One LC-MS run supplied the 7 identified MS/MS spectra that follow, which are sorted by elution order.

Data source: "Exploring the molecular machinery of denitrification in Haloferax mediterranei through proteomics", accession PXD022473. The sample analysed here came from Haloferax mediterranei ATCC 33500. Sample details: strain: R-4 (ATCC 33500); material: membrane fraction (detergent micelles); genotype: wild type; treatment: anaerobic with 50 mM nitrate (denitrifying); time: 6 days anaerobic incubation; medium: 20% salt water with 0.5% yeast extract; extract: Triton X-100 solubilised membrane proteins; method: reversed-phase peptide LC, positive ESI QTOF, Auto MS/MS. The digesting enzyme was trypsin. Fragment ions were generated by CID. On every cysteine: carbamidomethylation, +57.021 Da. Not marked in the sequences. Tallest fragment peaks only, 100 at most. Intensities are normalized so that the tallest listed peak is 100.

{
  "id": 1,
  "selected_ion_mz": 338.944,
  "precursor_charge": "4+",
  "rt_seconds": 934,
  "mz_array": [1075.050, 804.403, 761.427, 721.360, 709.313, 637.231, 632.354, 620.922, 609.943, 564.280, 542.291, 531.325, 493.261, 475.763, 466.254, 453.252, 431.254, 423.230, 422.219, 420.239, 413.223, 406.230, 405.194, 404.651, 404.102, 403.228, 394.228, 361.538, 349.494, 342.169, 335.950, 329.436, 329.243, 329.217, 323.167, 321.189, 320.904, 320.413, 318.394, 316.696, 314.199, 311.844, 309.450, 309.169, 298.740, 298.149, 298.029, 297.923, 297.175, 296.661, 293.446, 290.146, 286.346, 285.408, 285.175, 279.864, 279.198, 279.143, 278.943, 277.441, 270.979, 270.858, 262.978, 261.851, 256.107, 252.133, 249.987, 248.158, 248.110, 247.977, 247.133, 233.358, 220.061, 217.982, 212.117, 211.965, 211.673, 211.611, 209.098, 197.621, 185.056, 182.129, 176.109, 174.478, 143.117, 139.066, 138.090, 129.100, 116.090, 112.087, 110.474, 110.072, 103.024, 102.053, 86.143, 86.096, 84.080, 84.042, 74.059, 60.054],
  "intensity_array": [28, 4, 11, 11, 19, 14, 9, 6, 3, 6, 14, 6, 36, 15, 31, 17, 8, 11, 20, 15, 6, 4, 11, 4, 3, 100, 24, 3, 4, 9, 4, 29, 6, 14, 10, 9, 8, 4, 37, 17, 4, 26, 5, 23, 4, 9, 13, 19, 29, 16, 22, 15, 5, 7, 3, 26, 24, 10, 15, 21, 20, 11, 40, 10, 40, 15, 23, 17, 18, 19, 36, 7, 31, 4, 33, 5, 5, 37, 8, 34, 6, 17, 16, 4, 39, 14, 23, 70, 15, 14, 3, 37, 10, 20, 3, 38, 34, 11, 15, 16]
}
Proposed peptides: {"RQHAVETKLDR": 0.90}
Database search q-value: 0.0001; Taxon: Haloferax mediterranei
Labelled peaks: 74.06 [T immonium], 84.08 [K-NH3 immonium], 86.10 [L/I immonium], 110.07 [H immonium], 112.09 [R-NH3 immonium], 247.13 [b4++], 290.15 [y2], 316.70 [y5++], 394.23 [a3], 403.23 [y3], 405.19 [b3-NH3], 422.22 [b3], 475.76 [b8++], 493.26 [b4], 531.33 [y4], 721.36 [b6], 761.43 [y6], 804.40 [b7-H2O]

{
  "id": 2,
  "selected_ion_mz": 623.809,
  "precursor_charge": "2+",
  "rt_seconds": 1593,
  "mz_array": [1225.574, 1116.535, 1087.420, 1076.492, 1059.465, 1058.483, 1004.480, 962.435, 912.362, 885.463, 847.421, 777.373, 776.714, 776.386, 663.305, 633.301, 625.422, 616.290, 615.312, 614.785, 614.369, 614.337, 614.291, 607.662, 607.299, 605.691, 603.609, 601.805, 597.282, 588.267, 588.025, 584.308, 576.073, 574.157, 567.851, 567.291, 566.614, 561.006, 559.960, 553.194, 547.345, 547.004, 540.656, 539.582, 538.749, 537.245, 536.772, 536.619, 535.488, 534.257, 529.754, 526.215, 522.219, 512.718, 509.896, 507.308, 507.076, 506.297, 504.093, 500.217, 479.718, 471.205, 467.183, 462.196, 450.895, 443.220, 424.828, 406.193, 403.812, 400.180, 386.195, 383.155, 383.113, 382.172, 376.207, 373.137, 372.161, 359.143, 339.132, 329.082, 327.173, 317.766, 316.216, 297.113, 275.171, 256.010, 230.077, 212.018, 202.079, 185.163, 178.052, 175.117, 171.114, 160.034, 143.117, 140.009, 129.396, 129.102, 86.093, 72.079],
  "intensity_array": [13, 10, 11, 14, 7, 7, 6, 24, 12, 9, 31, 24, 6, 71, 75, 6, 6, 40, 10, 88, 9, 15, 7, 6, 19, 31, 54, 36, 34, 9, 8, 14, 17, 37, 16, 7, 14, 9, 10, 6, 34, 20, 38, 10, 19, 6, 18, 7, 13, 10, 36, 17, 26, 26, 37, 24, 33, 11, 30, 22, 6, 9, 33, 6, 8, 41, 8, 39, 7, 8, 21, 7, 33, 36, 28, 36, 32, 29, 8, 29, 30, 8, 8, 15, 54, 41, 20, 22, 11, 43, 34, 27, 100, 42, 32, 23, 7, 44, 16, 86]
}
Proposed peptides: {"AVNDALESANSR": 0.99}
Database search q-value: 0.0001; Taxon: Haloferax mediterranei
Labelled peaks: 72.08 [V immonium], 86.09 [L/I immonium], 143.12 [a2], 171.11 [b2], 175.12 [y1], 382.17 [b4-H2O], 383.16 [b4-NH3], 400.18 [b4], 529.75 [y10-H2O++], 534.26 [y5], 538.75 [y10++], 584.31 [b6], 614.79 [p-H2O++], 663.31 [y6], 776.39 [y7], 847.42 [y8], 962.44 [y9], 1058.48 [y10-H2O], 1059.47 [y10-NH3], 1076.49 [y10]

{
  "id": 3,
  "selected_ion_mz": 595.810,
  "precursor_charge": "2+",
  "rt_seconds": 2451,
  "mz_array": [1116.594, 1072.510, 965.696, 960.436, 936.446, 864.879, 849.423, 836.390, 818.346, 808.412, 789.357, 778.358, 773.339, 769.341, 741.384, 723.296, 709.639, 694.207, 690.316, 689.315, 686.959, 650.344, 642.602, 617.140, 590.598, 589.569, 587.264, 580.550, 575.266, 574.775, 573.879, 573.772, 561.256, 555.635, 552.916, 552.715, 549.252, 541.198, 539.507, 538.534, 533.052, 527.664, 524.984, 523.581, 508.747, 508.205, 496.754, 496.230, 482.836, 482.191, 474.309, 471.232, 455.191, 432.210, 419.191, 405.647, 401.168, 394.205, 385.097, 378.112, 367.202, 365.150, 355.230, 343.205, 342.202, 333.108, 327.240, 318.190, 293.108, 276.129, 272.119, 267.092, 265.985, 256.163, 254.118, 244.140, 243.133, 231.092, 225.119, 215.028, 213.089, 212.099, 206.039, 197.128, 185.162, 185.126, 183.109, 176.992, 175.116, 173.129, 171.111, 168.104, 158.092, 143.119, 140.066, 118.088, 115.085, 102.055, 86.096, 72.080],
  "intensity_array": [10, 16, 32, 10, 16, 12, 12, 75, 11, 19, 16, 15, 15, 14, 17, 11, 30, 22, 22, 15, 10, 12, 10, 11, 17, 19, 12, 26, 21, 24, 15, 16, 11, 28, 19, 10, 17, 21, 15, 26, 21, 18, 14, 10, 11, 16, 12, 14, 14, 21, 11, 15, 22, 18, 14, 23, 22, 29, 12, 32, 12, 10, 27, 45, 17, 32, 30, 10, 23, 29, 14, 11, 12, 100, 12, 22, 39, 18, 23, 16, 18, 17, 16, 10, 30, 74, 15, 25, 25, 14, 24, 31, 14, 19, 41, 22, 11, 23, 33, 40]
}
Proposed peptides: {"IAAVFQEQER": 0.99}
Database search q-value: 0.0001; Taxon: Haloferax mediterranei
Labelled peaks: 72.08 [V immonium], 86.10 [L/I immonium], 102.06 [E immonium], 158.09 [y1-NH3], 175.12 [y1], 185.13 [b2], 256.16 [b3], 355.23 [b4], 432.21 [y3], 561.26 [y4], 689.32 [y5], 741.38 [b7-H2O], 836.39 [y6]

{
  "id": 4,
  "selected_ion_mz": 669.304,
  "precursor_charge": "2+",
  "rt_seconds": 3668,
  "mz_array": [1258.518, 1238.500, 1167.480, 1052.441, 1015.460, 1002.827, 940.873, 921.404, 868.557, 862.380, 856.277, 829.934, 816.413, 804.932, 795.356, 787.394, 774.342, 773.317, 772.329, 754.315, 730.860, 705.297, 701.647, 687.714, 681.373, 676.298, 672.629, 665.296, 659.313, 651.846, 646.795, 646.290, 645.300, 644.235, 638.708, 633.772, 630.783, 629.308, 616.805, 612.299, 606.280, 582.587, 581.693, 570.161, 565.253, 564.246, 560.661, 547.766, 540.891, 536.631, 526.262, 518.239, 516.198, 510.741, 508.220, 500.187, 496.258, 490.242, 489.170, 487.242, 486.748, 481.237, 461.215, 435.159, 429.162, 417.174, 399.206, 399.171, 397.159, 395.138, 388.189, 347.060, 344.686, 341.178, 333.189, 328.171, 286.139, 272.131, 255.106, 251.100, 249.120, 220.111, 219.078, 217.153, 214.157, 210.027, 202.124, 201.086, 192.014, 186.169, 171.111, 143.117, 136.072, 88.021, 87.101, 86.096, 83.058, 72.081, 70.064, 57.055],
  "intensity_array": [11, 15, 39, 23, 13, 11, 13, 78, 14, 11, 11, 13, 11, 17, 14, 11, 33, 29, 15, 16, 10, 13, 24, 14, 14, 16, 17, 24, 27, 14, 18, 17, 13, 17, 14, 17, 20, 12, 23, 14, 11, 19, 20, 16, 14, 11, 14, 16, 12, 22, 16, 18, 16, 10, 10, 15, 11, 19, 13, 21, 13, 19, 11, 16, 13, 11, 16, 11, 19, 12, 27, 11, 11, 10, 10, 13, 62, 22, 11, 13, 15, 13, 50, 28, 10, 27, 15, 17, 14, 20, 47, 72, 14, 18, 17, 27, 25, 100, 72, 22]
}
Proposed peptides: {"VADMFDYYGTR": 0.90}
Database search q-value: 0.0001; Taxon: Haloferax mediterranei
Labelled peaks: 72.08 [V immonium], 143.12 [a2], 171.11 [b2], 286.14 [b3], 333.19 [y3], 399.17 [b4-H2O], 417.17 [b4], 461.22 [y7++], 496.26 [y4], 564.25 [b5], 659.31 [y5], 774.34 [y6], 921.40 [y7], 1052.44 [y8], 1167.48 [y9], 1238.50 [y10]

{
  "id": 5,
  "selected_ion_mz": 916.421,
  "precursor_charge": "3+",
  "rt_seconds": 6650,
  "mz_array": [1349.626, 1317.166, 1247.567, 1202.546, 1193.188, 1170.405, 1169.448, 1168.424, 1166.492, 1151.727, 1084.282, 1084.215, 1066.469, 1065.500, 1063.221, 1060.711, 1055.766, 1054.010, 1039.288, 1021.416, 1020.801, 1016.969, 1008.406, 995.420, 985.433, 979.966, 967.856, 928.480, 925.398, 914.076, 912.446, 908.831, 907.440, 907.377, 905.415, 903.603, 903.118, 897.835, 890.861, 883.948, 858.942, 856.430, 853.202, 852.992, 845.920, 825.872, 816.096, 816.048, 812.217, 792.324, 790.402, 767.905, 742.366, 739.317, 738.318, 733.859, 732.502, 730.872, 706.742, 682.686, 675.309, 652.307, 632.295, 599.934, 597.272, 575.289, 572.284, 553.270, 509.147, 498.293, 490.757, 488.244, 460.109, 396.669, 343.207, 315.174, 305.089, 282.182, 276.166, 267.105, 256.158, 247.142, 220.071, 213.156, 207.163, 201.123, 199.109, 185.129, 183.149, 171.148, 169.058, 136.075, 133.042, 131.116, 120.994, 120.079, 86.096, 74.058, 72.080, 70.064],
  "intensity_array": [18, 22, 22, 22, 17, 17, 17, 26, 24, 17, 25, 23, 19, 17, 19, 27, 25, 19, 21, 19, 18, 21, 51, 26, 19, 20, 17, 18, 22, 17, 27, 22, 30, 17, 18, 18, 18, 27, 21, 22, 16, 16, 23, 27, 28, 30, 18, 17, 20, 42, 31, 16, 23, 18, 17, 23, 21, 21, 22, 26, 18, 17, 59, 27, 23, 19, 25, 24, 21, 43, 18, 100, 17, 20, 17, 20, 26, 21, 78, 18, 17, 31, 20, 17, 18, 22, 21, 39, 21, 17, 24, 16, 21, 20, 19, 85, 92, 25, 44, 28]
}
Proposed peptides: {"IAEALEDYVESFVLCSECGSPDTR": 0.90}
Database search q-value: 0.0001; Taxon: Haloferax mediterranei
Labelled peaks: 70.06 [P immonium], 72.08 [V immonium], 86.10 [L/I immonium], 120.08 [F immonium], 133.04 [C(cam) immonium], 136.08 [Y immonium], 185.13 [b2], 276.17 [y2], 305.09 [int. CGS], 396.67 [y7++], 488.24 [y4], 498.29 [b5], 575.29 [y5], 632.30 [y6], 742.37 [b7], 792.32 [y7], 905.42 [b8], 1008.41 [y9], 1168.42 [y10], 1202.55 [b11-H2O], 1349.63 [b12-H2O]

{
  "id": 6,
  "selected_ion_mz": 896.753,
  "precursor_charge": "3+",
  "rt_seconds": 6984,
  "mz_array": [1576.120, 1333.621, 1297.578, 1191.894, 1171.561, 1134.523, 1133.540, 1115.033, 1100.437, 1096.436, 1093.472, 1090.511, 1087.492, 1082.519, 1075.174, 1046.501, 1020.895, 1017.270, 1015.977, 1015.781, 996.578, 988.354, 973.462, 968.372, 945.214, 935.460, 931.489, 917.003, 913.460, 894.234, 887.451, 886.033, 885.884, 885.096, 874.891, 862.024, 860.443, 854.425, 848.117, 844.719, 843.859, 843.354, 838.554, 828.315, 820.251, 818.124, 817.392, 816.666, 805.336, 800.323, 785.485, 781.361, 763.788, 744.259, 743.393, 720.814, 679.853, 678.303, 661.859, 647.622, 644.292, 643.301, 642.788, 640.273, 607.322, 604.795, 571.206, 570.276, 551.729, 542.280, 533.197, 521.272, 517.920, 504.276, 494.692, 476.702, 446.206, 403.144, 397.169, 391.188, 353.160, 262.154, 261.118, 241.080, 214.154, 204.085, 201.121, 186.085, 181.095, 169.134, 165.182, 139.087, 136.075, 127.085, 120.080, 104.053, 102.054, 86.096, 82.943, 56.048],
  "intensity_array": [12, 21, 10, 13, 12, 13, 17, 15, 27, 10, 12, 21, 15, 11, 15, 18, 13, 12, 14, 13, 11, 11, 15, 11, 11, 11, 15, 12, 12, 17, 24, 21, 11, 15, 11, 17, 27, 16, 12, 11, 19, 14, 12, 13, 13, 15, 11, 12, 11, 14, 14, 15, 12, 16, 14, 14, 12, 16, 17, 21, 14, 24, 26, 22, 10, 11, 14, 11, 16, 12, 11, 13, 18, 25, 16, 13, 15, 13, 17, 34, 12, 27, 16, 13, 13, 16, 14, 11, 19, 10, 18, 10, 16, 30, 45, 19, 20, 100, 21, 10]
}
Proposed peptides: {"QDGQEQADDIIAAAESDAENILESR": 0.90}
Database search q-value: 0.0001; Taxon: Haloferax mediterranei
Labelled peaks: 86.10 [L/I immonium], 102.05 [E immonium], 262.15 [y2], 391.19 [y3], 504.28 [y4], 860.44 [y7], 913.46 [y8-H2O], 931.49 [y8], 1046.50 [y9], 1100.44 [b10], 1133.54 [y10], 1333.62 [y12]

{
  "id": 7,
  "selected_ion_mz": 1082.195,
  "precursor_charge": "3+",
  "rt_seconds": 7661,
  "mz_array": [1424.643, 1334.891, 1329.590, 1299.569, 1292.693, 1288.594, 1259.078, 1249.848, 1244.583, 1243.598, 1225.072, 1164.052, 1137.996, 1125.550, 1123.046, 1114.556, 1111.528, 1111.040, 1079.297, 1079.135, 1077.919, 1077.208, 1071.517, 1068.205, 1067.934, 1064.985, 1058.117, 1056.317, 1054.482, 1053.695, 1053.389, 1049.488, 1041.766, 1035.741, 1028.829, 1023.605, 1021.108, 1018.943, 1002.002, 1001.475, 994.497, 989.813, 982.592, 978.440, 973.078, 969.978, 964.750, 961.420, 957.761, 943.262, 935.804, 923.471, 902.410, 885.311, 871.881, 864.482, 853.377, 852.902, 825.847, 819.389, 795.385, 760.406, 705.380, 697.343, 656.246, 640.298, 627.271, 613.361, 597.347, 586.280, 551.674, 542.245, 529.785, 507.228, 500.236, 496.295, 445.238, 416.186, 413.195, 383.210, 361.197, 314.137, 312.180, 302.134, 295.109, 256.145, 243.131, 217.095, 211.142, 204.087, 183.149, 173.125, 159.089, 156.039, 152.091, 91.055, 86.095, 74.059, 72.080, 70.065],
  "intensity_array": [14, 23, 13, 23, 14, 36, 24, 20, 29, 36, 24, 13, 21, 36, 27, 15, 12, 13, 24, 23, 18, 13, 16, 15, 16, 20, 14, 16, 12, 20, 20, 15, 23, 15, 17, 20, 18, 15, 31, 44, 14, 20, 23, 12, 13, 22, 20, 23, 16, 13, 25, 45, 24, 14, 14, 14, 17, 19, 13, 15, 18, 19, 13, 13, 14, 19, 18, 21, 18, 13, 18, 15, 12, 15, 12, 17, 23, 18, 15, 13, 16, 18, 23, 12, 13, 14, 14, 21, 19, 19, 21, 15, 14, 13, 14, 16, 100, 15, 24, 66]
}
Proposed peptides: {"LPWDDQFVIEPLSDSTIYMAYYTIAHR": 0.99}
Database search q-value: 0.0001; Taxon: Haloferax mediterranei
Labelled peaks: 70.07 [P immonium], 72.08 [V immonium], 74.06 [T immonium], 86.10 [L/I immonium], 159.09 [W immonium], 183.15 [a2], 211.14 [b2], 312.18 [y2], 383.21 [y3], 496.30 [y4], 500.24 [int. PLSDS], 597.35 [y5], 627.27 [b5], 760.41 [y6], 795.39 [y13++], 852.90 [y14++], 902.41 [b7], 923.47 [y7], 994.50 [y8], 1001.48 [b8], 1114.56 [b9], 1125.55 [y9], 1243.60 [b10], 1288.59 [y10]